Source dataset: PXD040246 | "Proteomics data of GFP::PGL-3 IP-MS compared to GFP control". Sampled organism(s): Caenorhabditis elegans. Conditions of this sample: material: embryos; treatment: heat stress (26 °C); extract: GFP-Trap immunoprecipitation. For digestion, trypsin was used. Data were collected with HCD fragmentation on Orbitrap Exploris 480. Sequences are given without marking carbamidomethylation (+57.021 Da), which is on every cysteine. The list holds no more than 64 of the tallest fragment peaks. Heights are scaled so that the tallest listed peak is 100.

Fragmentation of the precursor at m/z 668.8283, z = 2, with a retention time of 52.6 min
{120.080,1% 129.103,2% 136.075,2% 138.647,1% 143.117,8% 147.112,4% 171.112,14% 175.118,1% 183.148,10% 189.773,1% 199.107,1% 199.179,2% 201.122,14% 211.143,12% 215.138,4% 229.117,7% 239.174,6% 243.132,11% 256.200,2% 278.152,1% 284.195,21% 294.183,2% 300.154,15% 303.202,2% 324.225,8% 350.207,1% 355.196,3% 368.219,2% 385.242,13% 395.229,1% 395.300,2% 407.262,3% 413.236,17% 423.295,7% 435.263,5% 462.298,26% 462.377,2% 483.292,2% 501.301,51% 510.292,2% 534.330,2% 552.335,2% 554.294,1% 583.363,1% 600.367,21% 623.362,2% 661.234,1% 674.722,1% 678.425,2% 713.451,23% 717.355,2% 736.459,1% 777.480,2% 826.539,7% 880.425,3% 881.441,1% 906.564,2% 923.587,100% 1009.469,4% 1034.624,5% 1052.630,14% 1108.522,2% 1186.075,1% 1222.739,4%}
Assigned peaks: y1+ +K (147.112); y2+ +M (278.152); y4+ +YL (554.294); y5+ +Y (717.355); y6+ +Y (880.425); y7+ +E (1009.469); y8+ +V (1108.522); b2+ +DI (229.117); y1-H2O+ (129.103); a2+ (201.122); Imm-Y (136.075)
Assignment: DIVEYYYLMK - 0.90
Formula: C64H93N11O18S | Calculated mass: 1335.6421 Da | Precursor error: -0.0 ppm | Matched intensity: 9% | Bond coverage: 7 of 9 | Organism: Caenorhabditis elegans | Neutral mass: 1335.642 Da | Order not fixed by the main ion series: D1-I2, Y7-L8